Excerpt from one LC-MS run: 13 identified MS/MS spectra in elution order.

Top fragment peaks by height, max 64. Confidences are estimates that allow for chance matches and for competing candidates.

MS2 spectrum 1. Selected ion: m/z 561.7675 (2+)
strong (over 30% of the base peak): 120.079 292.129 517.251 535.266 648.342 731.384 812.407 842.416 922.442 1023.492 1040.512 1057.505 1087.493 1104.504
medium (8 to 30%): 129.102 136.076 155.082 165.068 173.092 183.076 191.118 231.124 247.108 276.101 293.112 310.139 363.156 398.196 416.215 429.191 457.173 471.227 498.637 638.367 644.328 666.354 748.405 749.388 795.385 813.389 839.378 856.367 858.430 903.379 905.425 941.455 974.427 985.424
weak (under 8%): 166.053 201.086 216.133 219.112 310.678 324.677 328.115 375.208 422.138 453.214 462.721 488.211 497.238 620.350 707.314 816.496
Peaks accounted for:
Y immonium	136.08
a(2)	173.09
b(2)-18	183.08
b(2)	201.09
y(2)-18	292.13
y(2)-17	293.11
y(2)	310.14
b(6)-18^2	324.68
b(4)	416.22
y(7)-17^2	453.21
y(3)	457.17
b(8)^2	471.23
y(8)^2	497.24
b(5)-18	535.27
b(6)-18	648.34
b(6)	666.35
y(5)	707.31
b(7)-64	749.39
b(7)-18	795.39
b(7)	813.39
y(7)	922.44
b(8)	941.46
Ranking:
#1 EASKHIM(+15.99)QY	0.99
Error: +2.6 ppm
Share of listed intensity explained: 32%
Protein match: Unconventional myosin-Ig (MYO1G, B0I1T2)
Location: 110-118
Observed mass: 1121.520 Da

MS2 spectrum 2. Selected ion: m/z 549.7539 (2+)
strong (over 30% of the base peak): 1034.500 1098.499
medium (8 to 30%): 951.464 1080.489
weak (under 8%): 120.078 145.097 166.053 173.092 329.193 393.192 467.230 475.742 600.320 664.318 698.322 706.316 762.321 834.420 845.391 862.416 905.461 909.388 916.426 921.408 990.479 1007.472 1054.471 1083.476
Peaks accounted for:
F immonium	120.08
a(2)	145.10
y(1)	166.05
b(2)	173.09
y(3)-64	329.19
y(3)	393.19
b(8)^2	467.23
y(5)-64	600.32
y(5)	664.32
b(6)	706.32
y(6)-17	762.32
a(7)	834.42
b(7)-17	845.39
b(7)	862.42
y(7)-17	909.39
b(8)-17	916.43
p	1098.50
Ranking:
#1 TAFDRDRAM(+15.99)	0.90
Error: +0.8 ppm
Share of listed intensity explained: 53%
Protein match: E3 ubiquitin-protein ligase TRIP12 (TRIP12, Q14669)
Location: 1554-1562
Observed mass: 1097.493 Da

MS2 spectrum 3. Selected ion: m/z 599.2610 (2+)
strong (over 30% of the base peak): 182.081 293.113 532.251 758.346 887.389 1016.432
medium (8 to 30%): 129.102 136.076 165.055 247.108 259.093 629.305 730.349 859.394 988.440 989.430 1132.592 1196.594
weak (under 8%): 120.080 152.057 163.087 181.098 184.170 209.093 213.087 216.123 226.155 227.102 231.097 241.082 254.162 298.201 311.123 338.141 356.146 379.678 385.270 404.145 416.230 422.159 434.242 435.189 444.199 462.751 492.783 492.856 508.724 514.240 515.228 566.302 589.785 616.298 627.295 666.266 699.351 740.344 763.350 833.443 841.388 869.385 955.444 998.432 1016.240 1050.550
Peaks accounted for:
Y immonium	136.08
y(1)	182.08
int. PE-18	209.09
int. DP	213.09
int. PE	227.10
int. EE-28	231.10
int. EE-18	241.08
b(2)	254.16
int. EE	259.09
y(2)-18	293.11
y(2)	311.12
int. PEE	356.15
b(6)^2	379.68
y(3)-18	422.16
b(7)-18^2	435.19
b(7)^2	444.20
b(8)^2	508.72
b(4)-18	514.24
b(4)-17	515.23
b(4)	532.25
b(5)	629.31
y(5)	666.27
a(6)	730.35
b(6)-18	740.34
b(6)	758.35
a(7)	859.39
b(7)-18	869.39
b(7)	887.39
a(8)	988.44
b(8)-18	998.43
b(8)	1016.43
Ranking:
#1 RPYDPEEEY	0.99
Error: +7.4 ppm
Share of listed intensity explained: 78%
Protein match: Death-inducer obliterator 1 (DIDO1, Q9BTC0)
Location: 1383-1391
Observed mass: 1196.507 Da

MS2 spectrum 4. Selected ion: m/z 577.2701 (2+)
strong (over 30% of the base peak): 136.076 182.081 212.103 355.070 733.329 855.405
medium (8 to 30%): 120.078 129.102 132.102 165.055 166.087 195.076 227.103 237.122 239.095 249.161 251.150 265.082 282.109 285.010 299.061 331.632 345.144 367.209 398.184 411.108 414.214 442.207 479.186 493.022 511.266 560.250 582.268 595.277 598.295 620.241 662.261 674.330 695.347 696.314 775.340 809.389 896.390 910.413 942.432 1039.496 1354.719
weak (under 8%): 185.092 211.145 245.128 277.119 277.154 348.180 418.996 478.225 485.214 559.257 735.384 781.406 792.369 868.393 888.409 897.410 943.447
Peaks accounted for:
Y immonium	136.08
y(1)	182.08
b(2)-17	195.08
b(2)	212.10
b(3)-17	282.11
y(2)	345.14
int. PYH	398.18
int. YHL	414.21
b(8)-17^2	478.23
int. SPYH	485.21
int. PYHL	511.27
b(5)	559.26
int. PSPYH	582.27
y(4)	595.28
int. PYHLY	674.33
int. PSPYHL	695.35
b(6)	696.31
b(7)-17	792.37
b(7)	809.39
y(6)	855.41
y(7)	942.43
y(8)	1039.50
Ranking:
#1 NPSPYHLYY	0.99
Error: +1.4 ppm
Share of listed intensity explained: 45%
Protein match: Runt-related transcription factor 3 (RUNX3, Q13761)
Location: 326-334
Observed mass: 1152.526 Da

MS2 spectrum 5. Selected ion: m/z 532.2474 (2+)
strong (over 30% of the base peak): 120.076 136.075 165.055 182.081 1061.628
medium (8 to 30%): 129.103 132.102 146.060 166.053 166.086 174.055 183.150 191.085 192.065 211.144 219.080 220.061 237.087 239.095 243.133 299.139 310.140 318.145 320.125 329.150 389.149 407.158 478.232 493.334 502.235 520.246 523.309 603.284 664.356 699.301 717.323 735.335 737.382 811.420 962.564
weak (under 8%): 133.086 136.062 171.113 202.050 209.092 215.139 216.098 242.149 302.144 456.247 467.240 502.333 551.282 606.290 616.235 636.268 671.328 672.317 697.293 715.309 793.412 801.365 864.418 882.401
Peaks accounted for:
Y immonium	136.08
y(1)	182.08
a(2)	191.09
b(2)	219.08
y(2)	329.15
b(4)-18	389.15
b(4)	407.16
b(5)-64	456.25
b(5)-18	502.24
b(5)	520.25
b(6)-18	603.28
b(7)-18	717.32
b(7)	735.34
b(8)	882.40
Ranking:
#1 M(+15.99)ASTLTNFY	0.99
Error: +10.4 ppm
Share of listed intensity explained: 30%
Protein match: StAR-related lipid transfer protein 4 (STARD4, Q96DR4)
Location: 190-198
Observed mass: 1062.480 Da

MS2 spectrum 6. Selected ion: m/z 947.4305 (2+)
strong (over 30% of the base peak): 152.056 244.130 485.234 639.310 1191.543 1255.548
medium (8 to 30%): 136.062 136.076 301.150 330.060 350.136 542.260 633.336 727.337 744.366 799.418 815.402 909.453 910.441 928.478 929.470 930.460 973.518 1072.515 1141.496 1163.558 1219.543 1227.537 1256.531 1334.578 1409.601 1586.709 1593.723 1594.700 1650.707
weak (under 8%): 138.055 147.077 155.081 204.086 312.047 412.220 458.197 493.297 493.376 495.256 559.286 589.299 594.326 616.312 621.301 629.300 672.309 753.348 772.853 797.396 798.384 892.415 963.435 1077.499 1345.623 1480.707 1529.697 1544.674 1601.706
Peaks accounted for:
Y immonium	136.08
y(1)	147.08
int. GP	155.08
y(2)	244.13
y(3)	301.15
b(3)	350.14
y(5)	485.23
y(6)	542.26
y(7)-18	621.30
y(7)	639.31
y(8)	753.35
y(14)^2	772.85
y(9)-17	892.42
y(9)	909.45
y(10)	1072.52
b(9)-64	1077.50
b(9)	1141.50
b(10)-64	1191.54
y(11)	1219.54
a(10)	1227.54
b(10)	1255.55
y(12)	1334.58
b(12)-64	1345.62
b(12)	1409.60
y(14)-64	1480.71
b(14)-64	1529.70
b(14)	1593.72
b(15)	1650.71
Ranking:
#1 (+42.01)-SYGPLDM(+15.99)YRNPGPSGPQ	0.99
Error: +5.3 ppm
Share of listed intensity explained: 58%
Protein match: Syntaxin-12 (STX12, Q86Y82)
Location: 2-18
Observed mass: 1892.846 Da

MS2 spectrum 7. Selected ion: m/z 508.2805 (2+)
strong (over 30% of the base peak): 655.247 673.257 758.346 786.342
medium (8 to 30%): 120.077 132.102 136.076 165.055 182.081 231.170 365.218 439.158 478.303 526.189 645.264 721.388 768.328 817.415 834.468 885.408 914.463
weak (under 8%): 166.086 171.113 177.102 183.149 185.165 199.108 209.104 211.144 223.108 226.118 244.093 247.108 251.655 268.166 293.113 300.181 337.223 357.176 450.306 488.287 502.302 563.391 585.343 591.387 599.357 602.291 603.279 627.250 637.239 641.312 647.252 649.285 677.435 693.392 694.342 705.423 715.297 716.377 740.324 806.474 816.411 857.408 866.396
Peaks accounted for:
Y immonium	136.08
y(1)	182.08
a(2)	183.15
b(2)	211.14
y(2)-18	293.11
a(4)	337.22
b(4)	365.22
a(5)	450.31
b(5)	478.30
a(6)	563.39
b(6)	591.39
a(8)	677.44
b(8)	705.42
a(9)	806.47
b(9)	834.47
Ranking:
#1 LPPGIIGGEY	0.90
Error: +7.7 ppm
Share of listed intensity explained: 17%
Protein match: F-box only protein 7 (FBXO7, Q9Y3I1)
Location: 439-448
Observed mass: 1014.546 Da
Probably co-isolated: HADDSFLVL [z=2] - y(1) 132.10, b(2) 209.10, y(2) 231.17, b(4) 439.16, b(5) 526.19, b(6) 673.26, b(7) 786.34, b(8) 885.41

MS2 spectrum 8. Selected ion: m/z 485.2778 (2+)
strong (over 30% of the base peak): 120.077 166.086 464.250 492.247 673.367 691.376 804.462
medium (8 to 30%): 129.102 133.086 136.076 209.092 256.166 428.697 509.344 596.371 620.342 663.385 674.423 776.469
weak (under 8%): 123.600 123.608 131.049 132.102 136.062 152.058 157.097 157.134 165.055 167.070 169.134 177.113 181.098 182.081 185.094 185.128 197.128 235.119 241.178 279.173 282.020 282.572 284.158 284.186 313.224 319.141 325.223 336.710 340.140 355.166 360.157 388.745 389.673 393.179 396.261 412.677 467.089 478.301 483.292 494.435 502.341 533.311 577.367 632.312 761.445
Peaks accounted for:
int. PS-28	157.10
int. AI-28	157.13
y(1)	166.09
int. PV-28	169.13
a(2)	181.10
int. PS	185.09
int. AI	185.13
int. PV	197.13
b(2)	209.09
y(2)	279.17
int. KAI	313.22
int. PVK	325.22
b(4)	393.18
int. PVKA	396.26
a(5)	464.25
y(4)	478.30
b(5)	492.25
int. PVKAI	509.34
y(5)	577.37
b(6)	620.34
a(7)	663.39
b(7)-18	673.37
y(6)	674.42
b(7)	691.38
y(7)	761.45
a(8)	776.47
b(8)	804.46
Ranking:
#1 (-17.03)-QPSPVKAIF	0.99
Error: +8.2 ppm
Share of listed intensity explained: 64%
Observed mass: 968.541 Da

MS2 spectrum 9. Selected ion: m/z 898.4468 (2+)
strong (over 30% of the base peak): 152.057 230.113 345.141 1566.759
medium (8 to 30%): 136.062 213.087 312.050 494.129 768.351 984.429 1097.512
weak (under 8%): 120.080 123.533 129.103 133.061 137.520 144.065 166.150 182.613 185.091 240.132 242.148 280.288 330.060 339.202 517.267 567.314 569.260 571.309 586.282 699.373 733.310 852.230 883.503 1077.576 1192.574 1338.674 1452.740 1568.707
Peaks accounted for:
y(1)	133.06
y(2)-17	213.09
y(2)	230.11
b(2)	240.13
int. LQ	242.15
y(3)	345.14
b(5)	569.26
y(5)	586.28
y(6)	699.37
b(7)	768.35
b(9)	984.43
b(10)	1097.51
b(11)-18	1192.57
b(12)	1338.67
b(14)	1566.76
Ranking:
#1 (-17.03)-QKDDVAQTDLLQIDPN	0.99
Error: +8.6 ppm
Share of listed intensity explained: 61%
Protein match: Amino acid transporter heavy chain SLC3A2 (SLC3A2, P08195)
Location: 268-283
Observed mass: 1794.879 Da

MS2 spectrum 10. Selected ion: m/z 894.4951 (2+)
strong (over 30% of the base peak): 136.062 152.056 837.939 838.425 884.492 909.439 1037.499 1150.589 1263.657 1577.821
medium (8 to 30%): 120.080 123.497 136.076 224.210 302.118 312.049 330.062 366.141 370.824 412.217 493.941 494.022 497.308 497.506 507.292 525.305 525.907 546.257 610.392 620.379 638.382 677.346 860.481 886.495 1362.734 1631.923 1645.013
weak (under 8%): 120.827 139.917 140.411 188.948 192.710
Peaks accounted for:
Y immonium	136.08
int. PGGTV	412.22
a(6)	497.31
b(6)-18	507.29
b(6)	525.31
a(7)	610.39
b(7)-18	620.38
b(7)	638.38
y(16)^2	837.94
y(8)	909.44
y(9)	1037.50
y(10)	1150.59
y(11)	1263.66
y(12)	1362.73
y(15)	1577.82
Ranking:
#1 IPGGTVLLQAANSYLRD	0.90
Error: +10.0 ppm
Share of listed intensity explained: 56%
Protein match: C-Maf-inducing protein (CMIP, Q8IY22)
Location: 134-150
Observed mass: 1786.976 Da

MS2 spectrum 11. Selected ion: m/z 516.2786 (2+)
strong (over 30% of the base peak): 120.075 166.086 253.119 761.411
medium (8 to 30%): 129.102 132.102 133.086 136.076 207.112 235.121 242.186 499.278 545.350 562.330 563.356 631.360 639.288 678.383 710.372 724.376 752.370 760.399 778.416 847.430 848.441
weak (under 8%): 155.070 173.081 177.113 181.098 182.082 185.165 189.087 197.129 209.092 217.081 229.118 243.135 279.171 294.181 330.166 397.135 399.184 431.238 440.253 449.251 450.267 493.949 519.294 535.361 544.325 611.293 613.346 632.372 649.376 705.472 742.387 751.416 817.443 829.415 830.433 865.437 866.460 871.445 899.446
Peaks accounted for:
y(1)	166.09
a(2)	181.10
b(2)	209.09
y(2)	253.12
a(3)	294.18
int. LDT	330.17
b(4)	450.27
a(5)	535.36
b(5)-18	545.35
b(5)	563.36
b(6)	678.38
y(6)	710.37
b(8)	866.46
Ranking:
#1 (-17.03)-QPLKLDTSF	0.99
Error: +8.8 ppm
Share of listed intensity explained: 31%
Protein match: Beclin-1 (BECN1, Q14457)
Location: 23-31
Observed mass: 1030.543 Da

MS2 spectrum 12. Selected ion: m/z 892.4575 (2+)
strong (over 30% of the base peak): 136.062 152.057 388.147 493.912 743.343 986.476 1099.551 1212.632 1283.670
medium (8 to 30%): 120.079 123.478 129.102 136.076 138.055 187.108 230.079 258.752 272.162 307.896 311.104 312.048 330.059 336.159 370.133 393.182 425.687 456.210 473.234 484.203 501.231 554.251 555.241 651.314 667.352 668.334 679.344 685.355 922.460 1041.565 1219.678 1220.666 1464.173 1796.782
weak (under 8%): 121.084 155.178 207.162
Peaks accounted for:
F immonium	120.08
Y immonium	136.08
int. DN	230.08
y(3)-64	272.16
int. YM(+15.99)	311.10
y(3)	336.16
b(4)-18	370.13
b(4)	388.15
a(5)	473.23
b(5)-17	484.20
b(5)	501.23
b(6)-18	554.25
b(6)-17	555.24
b(7)-17	668.33
y(6)-64	679.34
b(7)	685.36
y(6)	743.34
y(8)	986.48
b(10)	1041.57
y(9)	1099.55
y(10)	1212.63
y(11)-64	1219.68
y(11)	1283.67
Ranking:
#1 GTDNIALLKDPFYM(+15.99)GL	0.90
Error: +8.0 ppm
Share of listed intensity explained: 61%
Protein match: NAD-dependent malic enzyme, mitochondrial (ME2, P23368)
Location: 206-221
Observed mass: 1782.900 Da

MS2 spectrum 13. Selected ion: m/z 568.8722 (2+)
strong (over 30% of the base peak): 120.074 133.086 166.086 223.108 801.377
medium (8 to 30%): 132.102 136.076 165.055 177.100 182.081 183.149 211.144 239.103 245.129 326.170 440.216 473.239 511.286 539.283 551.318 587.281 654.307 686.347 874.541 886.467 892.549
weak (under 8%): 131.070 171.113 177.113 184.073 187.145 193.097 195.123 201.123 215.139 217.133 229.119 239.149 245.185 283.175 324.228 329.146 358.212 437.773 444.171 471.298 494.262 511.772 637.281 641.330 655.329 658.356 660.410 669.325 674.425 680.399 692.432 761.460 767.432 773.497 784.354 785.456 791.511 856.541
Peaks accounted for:
y(1)	132.10
a(2)	183.15
b(2)	211.14
y(2)	245.19
b(3)	324.23
b(7)-18	674.43
b(7)	692.43
b(8)-18	773.50
b(9)-18	874.54
b(9)	892.55
Ranking:
#1 IPLPLGTVTIL	0.90
Error: +7.2 ppm
Share of listed intensity explained: 13%
Observed mass: 1135.730 Da
Probably co-isolated: FPLDNVDIGF [z=2] - y(1) 166.09, y(2) 223.11, b(2) 245.13, b(3) 358.21, b(4) 473.24, b(5) 587.28, b(6) 686.35, b(7) 801.38

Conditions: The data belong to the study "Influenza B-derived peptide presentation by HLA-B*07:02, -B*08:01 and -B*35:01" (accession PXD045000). The specimen is from Homo sapiens. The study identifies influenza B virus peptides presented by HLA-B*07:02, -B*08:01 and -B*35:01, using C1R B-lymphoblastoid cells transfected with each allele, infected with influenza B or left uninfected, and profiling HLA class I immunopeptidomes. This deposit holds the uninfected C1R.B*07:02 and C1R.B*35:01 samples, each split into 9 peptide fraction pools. Experimental condition: strain: C1R.B*35:01; material: B-lymphoblastoid cells; genotype: transfected with HLA-B*35:01; treatment: uninfected; extract: HLA class I peptides immunopurified with W6/32 antibody; fraction: pool 1. The experiment did not involve protease digestion of the sample. Data were collected on Q Exactive.